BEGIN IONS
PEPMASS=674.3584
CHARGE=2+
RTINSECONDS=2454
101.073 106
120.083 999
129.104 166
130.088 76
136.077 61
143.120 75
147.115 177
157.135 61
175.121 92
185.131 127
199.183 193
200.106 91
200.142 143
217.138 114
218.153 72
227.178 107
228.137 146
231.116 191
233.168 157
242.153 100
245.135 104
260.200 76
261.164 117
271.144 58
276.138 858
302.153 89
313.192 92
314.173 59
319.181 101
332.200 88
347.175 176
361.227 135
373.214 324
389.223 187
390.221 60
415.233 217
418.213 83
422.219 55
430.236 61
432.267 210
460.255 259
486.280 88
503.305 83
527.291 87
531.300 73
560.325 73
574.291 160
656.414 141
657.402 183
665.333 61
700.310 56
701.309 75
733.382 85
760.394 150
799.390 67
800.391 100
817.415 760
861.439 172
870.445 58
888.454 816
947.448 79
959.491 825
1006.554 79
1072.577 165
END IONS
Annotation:
- y1, 147.115
- y3, 373.214
- y5, 574.291
- y7, 760.394
- y8, 817.415
- y10, 959.491
- y11, 1072.577
- b3, 276.138
- b4, 389.223
- b6, 531.300
- y1-H2O, 129.104
- y1-NH3, 130.088
- y8-NH3, 800.391
- a2, 101.073
- a4, 361.227
- a6, 503.305
- internal-LA-CO, 157.135
- internal-LA, 185.131
- internal-AAG, 200.106
- internal-FL-CO, 233.168
- internal-FL, 261.164
- internal-LAAG, 313.192
- internal-AFL, 332.200
- F immonium, 120.083
Rank 1: GAFLAAGSVNSPEK 99%
Elemental formula: C59H94N16O20
Theoretical neutral mass: 1346.6830 Da
Share of listed intensity explained: 55%
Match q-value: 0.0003
Measured neutral mass: 1346.702 Da

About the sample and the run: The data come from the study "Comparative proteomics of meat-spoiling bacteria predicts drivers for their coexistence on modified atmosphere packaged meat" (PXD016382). Digestion protease: trypsin. Fragmentation by HCD; spectra measured on Q Exactive HF-X.